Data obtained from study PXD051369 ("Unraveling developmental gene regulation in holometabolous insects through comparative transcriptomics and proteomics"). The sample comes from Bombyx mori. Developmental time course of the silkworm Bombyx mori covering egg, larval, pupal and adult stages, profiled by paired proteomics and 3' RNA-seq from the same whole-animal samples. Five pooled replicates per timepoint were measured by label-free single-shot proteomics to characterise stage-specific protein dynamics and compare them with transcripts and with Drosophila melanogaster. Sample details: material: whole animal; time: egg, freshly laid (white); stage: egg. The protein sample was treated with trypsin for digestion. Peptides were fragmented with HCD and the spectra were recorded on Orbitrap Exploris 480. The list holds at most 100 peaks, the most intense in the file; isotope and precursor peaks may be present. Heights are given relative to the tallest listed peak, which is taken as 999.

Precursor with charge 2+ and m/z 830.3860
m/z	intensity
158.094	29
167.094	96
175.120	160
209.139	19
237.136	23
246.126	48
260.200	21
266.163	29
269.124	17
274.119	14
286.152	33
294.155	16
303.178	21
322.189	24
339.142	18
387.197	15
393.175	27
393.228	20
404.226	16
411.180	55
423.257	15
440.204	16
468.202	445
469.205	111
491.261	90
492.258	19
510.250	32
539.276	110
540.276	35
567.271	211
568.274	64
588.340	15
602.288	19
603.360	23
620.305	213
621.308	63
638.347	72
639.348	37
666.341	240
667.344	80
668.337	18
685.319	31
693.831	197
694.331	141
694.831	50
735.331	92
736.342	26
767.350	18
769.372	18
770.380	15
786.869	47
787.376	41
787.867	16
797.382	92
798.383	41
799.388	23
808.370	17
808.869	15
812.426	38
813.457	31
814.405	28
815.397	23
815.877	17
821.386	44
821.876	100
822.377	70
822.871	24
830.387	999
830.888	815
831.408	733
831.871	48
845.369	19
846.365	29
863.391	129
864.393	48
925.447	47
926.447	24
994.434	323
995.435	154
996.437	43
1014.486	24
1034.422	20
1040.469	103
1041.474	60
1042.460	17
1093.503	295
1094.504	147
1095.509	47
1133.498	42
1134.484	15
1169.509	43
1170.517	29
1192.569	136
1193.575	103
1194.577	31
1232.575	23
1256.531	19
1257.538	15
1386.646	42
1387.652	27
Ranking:
* SWH[+57.0215]VVMQDESTQR (prob. 90%)
PTMs: carbamidomethylation on H3 | Monoisotopic mass: 1658.7471 Da | Share of listed intensity explained: 80% | Backbone bonds with an ion: 12 of 12 | Measured neutral mass: 1658.757 Da
Identified fragments:
158.094: y1-NH3
175.120: y1
246.126: a2
266.163: internal H[+57.0215]V-CO
274.119: b2
286.152: y2-NH3
294.155: internal H[+57.0215]V
303.178: y2
393.228: internal H[+57.0215]VV
404.226: y3
440.204: a3
468.202: b3
469.205: b3 M+1
491.261: y4
539.276: a4
540.276: a4 M+1
567.271: b4
568.274: b4 M+1
602.288: y5-H2O
620.305: y5
621.308: y5 M+1
638.347: a5
639.348: a5 M+1
666.341: b5
667.344: b5 M+1
685.319: y11-NH3 2+
693.831: y11 2+
694.331: y11 2+ M+1
694.831: y11 2+ M+2
735.331: y6
786.869: y12 2+
787.376: y12 2+ M+1
797.382: b6
798.383: b6 M+1
799.388: b6 M+2
821.386: precursor-H2O 2+
821.876: precursor-NH3 2+
822.377: precursor-NH3 2+ M+1
822.871: precursor-NH3 2+ M+2
830.387: precursor 2+
830.888: precursor 2+ M+1
846.365: y7-NH3
863.391: y7
864.393: y7 M+1
925.447: b7
926.447: b7 M+1
994.434: y8
995.435: y8 M+1
996.437: y8 M+2
1040.469: b8
1041.474: b8 M+1
1093.503: y9
1094.504: y9 M+1
1095.509: y9 M+2
1169.509: b9
1170.517: b9 M+1
1192.569: y10
1193.575: y10 M+1
1194.577: y10 M+2
1386.646: y11
1387.652: y11 M+1